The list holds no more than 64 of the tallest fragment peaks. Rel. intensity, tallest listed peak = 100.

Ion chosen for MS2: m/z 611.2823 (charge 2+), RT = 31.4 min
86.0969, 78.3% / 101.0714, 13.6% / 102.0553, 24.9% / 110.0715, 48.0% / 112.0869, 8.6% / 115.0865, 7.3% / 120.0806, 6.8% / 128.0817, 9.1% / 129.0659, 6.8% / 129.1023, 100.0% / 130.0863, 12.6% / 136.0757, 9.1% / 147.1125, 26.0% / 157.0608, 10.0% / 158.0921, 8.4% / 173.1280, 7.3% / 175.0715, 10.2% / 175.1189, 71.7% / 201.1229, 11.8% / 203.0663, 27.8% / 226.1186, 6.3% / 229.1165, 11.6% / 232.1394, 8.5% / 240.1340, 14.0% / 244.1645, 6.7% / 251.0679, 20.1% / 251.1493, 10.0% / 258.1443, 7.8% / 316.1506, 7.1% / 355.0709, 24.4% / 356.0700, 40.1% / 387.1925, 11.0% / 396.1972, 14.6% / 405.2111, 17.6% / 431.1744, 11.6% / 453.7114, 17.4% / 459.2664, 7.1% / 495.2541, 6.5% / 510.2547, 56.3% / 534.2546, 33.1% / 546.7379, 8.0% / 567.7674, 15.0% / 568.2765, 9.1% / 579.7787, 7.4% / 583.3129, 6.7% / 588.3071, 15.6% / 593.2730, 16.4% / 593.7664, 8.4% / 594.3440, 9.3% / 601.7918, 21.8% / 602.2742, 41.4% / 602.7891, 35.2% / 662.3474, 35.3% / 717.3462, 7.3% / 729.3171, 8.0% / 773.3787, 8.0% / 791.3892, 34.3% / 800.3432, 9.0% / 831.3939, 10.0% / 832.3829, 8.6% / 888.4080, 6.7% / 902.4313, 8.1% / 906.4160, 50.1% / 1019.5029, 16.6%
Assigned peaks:
* 175.1189 = y1 +R
* 405.2111 = y3 +TE
* 534.2546 = y4 +E
* 662.3474 = y5 +K
* 791.3892 = y6 +E
* 396.1972 = y6++
* 906.4160 = y7 +D
* 453.7114 = y7++
* 1019.5029 = y8 +L
* 510.2547 = y8++
* 567.7674 = y9++ +D
* 203.0663 = b2 +SD
* 316.1506 = b3 +L
* 431.1744 = b4 +D
* 158.0921 = y1-NH3
* 773.3787 = y6-H2O
* 888.4080 = y7-H2O
* 175.0715 = a2
* 602.2742 = precursor-H2O++
* 201.1229 = int DL-CO
* 229.1165 = int DL
* 240.1340 = int EK-H2O
* 258.1443 = int EK
* 86.0969 = immonium L/I
* 102.0553 = immonium E
* 112.0869 = immonium R-NH3
What it could be: {"SDLDEKETER": "very high"}
Mods: none
Elemental formula: C48H80N14O23
Mass error: -1.7 ppm
Matched intensity: 52%
Species: Homo sapiens
Observed mass: 1220.550 Da
Order not shown by the fragments: T8-E9

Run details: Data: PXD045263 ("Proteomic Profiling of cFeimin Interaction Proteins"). Organism: Homo sapiens. Peptides were produced with trypsin as the protease. The instrument in this experiment was Orbitrap Fusion; ions were fragmented by HCD.